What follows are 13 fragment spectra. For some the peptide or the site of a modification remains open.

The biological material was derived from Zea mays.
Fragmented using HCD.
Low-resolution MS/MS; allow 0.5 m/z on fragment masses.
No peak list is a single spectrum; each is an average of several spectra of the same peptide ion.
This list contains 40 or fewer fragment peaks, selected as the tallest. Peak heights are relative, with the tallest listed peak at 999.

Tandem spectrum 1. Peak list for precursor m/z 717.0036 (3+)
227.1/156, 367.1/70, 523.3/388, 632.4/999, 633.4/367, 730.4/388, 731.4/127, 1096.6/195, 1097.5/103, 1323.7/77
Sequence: T[+79.9663]LHGLQPPEASSNTLFNDK
Probability: 50%
Could also be: n/a
Peaks accounted for: 632.4 is b_6-H3PO4, 730.4 is b_6, 523.3 is y_4, 633.4 is b_6-H3PO4 isotope, 1096.6 is y_10, 731.4 is b_6 isotope, 1097.5 is y_10 isotope

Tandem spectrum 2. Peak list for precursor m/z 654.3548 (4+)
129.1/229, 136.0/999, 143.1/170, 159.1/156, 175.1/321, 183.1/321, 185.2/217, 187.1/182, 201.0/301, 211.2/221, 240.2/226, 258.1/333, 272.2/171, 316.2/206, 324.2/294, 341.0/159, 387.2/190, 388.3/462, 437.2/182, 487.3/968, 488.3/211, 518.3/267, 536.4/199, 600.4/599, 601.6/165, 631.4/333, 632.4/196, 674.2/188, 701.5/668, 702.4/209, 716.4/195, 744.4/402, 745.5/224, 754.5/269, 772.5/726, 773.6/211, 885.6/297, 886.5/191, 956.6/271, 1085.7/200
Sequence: SGYPILIVAEDIEQ[+0.9840]EALATLVVNR
Probability: 99%
Could also be: n/a
Elemental formula: C117H192N28O39; Matched intensity: 69%
Peaks accounted for: 136.0 is Y immonium, 487.3 is y_4, 772.5 is y_7, 701.5 is y_6, 600.4 is y_5, 388.3 is y_3, 744.4 is b_7, 631.4 is b_6, 175.1 is y_1, 885.6 is y_8, 956.6 is y_9, 754.5 is y_7-H2O, 518.3 is b_5, 745.5 is b_7 isotope, 773.6 is y_7 isotope, 488.3 is y_4 isotope, 702.4 is y_6 isotope, 316.2 is b_6 2+, 1085.7 is y_10, 716.4 is a_7, 387.2 is b_4-H2O, 272.2 is y_2-NH3, 601.6 is y_5 isotope

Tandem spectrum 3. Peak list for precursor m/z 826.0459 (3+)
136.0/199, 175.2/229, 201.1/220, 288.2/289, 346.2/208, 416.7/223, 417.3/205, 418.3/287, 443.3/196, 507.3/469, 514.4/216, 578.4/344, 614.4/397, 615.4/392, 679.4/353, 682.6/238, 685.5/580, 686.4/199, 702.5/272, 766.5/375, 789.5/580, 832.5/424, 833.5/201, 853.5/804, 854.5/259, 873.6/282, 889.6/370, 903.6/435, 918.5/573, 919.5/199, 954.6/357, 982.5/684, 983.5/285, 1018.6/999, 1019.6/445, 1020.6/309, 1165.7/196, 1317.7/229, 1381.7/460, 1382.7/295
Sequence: RGGM[+15.9949]PVAFADFTDIESSTAAM[+15.9949]NR
Probability: 99%
Could also be: n/a
Elemental formula: C103H162N30O37S2; Matched intensity: 66%
Peaks accounted for: 1018.6 is b_10, 853.5 is y_8, 982.5 is y_9, 685.5 is b_7, 507.3 is y_4, 1381.7 is b_13, 1019.6 is b_10 isotope, 903.6 is b_9, 832.5 is b_8, 614.4 is b_6, 766.5 is y_7, 679.4 is y_6, 578.4 is y_5, 1382.7 is b_13 isotope, 418.3 is b_4, 983.5 is y_9 isotope, 854.5 is y_8 isotope, 682.6 is b_13-H2O 2+, 175.2 is y_1, 416.7 is b_8 2+, 833.5 is b_8 isotope, 686.4 is b_7 isotope, 1165.7 is b_11, 443.3 is b_9-H2O 2+

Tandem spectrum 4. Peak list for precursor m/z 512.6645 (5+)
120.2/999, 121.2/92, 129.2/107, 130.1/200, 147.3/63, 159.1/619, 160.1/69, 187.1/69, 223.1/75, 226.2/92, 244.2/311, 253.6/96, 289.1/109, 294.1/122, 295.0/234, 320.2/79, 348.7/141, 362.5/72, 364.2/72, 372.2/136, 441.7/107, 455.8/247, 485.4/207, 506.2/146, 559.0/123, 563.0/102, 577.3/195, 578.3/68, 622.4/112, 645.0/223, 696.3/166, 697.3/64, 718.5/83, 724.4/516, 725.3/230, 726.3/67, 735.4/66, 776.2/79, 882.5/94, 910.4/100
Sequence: RHPDAFWVDFGDFSFLHIKPK
Probability: 99%
Could also be: n/a
Elemental formula: C124H171N31O29; Matched intensity: 83%
Peaks accounted for: 120.2 is F immonium, 159.1 is W immonium, 724.4 is b_6, 244.2 is y_2, 455.8 is b_7 2+, 725.3 is b_6 isotope, 645.0 is y_11 2+, 485.4 is y_4, 130.1 is y_1-NH3, 577.3 is b_5, 696.3 is a_6, 506.2 is b_4, 372.2 is y_3, 559.0 is y_9 2+, 294.1 is b_2, 622.4 is y_5, 289.1 is b_5 2+, 441.7 is y_7 2+, 563.0 is b_9 2+, 910.4 is b_7, 253.6 is b_4 2+, 882.5 is y_7 or a_7, 226.2 is y_2-H2O, 718.5 is y_12 2+, 776.2 is y_13 2+, 578.3 is b_5 isotope, 735.4 is y_6, 147.3 is y_1

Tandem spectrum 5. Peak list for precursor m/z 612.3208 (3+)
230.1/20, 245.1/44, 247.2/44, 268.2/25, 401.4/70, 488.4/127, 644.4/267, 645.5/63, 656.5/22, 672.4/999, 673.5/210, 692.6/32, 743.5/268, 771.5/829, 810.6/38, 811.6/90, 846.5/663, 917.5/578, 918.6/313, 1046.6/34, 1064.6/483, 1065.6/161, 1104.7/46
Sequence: RMDGIVVFADENSILR
Probability: 99%
Could also be: n/a
Elemental formula: C79H131N23O25S; Matched intensity: 87%
Peaks accounted for: 672.4 is b_6, 771.5 is b_7, 846.5 is y_7, 917.5 is y_8, 1064.6 is y_9, 743.5 is a_7, 644.4 is a_6, 673.5 is b_6 isotope, 1065.6 is y_9 isotope, 488.4 is y_4, 401.4 is y_3, 1104.7 is b_10, 1046.6 is y_9-H2O

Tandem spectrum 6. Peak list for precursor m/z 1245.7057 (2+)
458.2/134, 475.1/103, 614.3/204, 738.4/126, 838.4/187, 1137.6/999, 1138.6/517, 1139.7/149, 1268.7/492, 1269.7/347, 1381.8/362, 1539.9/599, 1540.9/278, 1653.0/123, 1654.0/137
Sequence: TIFFLTDLGTLMPLAIELTRPK
Probability: 90%
Could also be: n/a
Elemental formula: C117H192N26O31S; Matched intensity: 89%
Peaks accounted for: 1137.6 is y_10, 1539.9 is y_14, 1138.6 is y_10 isotope, 1268.7 is y_11, 1381.8 is y_12, 1269.7 is y_11 isotope, 1540.9 is y_14 isotope, 614.3 is y_5, 838.4 is b_7, 1654.0 is y_15 isotope, 1653.0 is y_15

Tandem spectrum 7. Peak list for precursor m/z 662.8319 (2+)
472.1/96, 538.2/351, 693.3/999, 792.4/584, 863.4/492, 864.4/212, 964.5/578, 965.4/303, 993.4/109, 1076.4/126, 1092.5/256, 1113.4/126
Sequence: TMQTAVGVFGGEK
Probability: 90%
Could also be: n/a
Elemental formula: C57H93N15O19S; Matched intensity: 81%
Peaks accounted for: 693.3 is y_7, 792.4 is y_8, 964.5 is y_10, 863.4 is y_9, 965.4 is y_10 isotope, 1092.5 is y_11, 864.4 is y_9 isotope

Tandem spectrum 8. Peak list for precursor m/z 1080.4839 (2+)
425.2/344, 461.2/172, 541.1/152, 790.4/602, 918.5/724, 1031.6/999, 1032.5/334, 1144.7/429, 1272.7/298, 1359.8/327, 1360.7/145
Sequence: TS[+79.9663]SANPYSQILQVTEDGNR
Probability: 40%
Could also be: TSS[+79.9663]ANPYSQILQVTEDGNR, 40%; T[+79.9663]SSANPYSQILQVTEDGNR, 10%
Same sequence; the site is what is uncertain.
Peaks accounted for, taking the likeliest candidate: 918.5 is y_8, 790.4 is y_7 or b_8-H3PO4, 1144.7 is y_10, 1359.8 is y_12, 1272.7 is y_11 or b_12-H3PO4, 461.2 is y_4, 541.1 is b_5, 1360.7 is y_12 isotope

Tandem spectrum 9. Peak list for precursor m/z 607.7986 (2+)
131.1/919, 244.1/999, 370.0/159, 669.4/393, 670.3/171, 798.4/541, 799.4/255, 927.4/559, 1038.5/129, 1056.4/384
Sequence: SAEEEEAPKPK
Probability: 99%
Could also be: n/a
Elemental formula: C51H83N13O21; Matched intensity: 96%
Peaks accounted for: 244.1 is y_2, 131.1 is a_2, 927.4 is y_8, 798.4 is y_7, 669.4 is y_6, 1056.4 is y_9, 799.4 is y_7 isotope, 670.3 is y_6 isotope, 1038.5 is y_9-H2O

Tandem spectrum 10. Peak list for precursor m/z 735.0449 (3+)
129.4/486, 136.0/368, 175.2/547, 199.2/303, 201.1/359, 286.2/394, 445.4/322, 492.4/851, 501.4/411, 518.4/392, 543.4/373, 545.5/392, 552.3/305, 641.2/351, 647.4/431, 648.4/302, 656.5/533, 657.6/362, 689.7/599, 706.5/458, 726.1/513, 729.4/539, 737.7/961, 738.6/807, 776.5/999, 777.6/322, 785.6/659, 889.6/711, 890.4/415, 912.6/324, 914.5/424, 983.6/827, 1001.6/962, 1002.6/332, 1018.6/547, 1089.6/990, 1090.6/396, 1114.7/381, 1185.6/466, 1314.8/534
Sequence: RISGELEESIAELEESQRK
Probability: 99%
Could also be: n/a
Elemental formula: C91H155N27O36; Matched intensity: 56%
Peaks accounted for: 776.5 is y_6, 1089.6 is y_9, 1001.6 is b_9, 889.6 is y_7, 785.6 is b_7, 1018.6 is y_8, 729.4 is prec-H2O 3+, 1314.8 is b_12, 656.5 is b_6, 1185.6 is b_11, 647.4 is y_5, 914.5 is b_8, 890.4 is y_7 isotope, 501.4 is b_9 2+, 1090.6 is y_9 isotope, 518.4 is y_4, 545.5 is y_9 2+, 1114.7 is b_10, 543.4 is b_5, 1002.6 is b_9 isotope, 445.4 is y_7 2+, 777.6 is y_6 isotope

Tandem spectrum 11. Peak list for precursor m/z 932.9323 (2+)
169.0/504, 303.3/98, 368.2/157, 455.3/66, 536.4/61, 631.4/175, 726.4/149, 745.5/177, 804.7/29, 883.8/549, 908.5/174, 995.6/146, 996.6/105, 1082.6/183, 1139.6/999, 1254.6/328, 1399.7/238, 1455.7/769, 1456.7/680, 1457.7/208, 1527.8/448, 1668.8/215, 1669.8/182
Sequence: VPAAAGSGN[+0.9840]GSSYNAWAQR
Probability: 99%
Could also be: n/a
Elemental formula: C79H117N25O28; Matched intensity: 83%
Peaks accounted for: 1139.6 is y_10, 1455.7 is y_14, 1456.7 is y_14 isotope, 883.8 is y_18 2+, 169.0 is a_2, 1254.6 is y_11, 1668.8 is y_17, 1082.6 is y_9, 1669.8 is y_17 isotope, 745.5 is y_6, 631.4 is y_5, 908.5 is y_7, 726.4 is b_9, 995.6 is y_8, 996.6 is y_8 isotope, 303.3 is y_2, 536.4 is b_7-H2O

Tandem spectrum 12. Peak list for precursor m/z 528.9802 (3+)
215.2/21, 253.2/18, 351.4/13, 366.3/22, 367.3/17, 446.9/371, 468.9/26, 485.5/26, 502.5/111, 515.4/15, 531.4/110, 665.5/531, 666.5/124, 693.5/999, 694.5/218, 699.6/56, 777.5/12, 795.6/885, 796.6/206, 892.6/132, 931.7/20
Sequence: RLLFYPPALEPLR
Probability: 60%
Could also be: n/a
Peaks accounted for: 693.5 is b_5, 795.6 is y_7, 665.5 is a_5, 446.9 is y_8 2+, 694.5 is b_5 isotope, 796.6 is y_7 isotope, 892.6 is y_8, 502.5 is a_4, 366.3 is b_3-NH3

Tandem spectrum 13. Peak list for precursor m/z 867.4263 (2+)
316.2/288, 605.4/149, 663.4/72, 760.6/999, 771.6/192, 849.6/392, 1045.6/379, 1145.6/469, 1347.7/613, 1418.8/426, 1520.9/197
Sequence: TLTASDTSTHGGFSVPR
Probability: 90%
Could also be: n/a
Elemental formula: C73H116N22O27; Matched intensity: 75%
Peaks accounted for: 760.6 is y_15 2+, 1347.7 is y_13, 1145.6 is y_11, 1418.8 is y_14, 316.2 is b_3, 771.6 is b_16-H2O 2+, 605.4 is y_5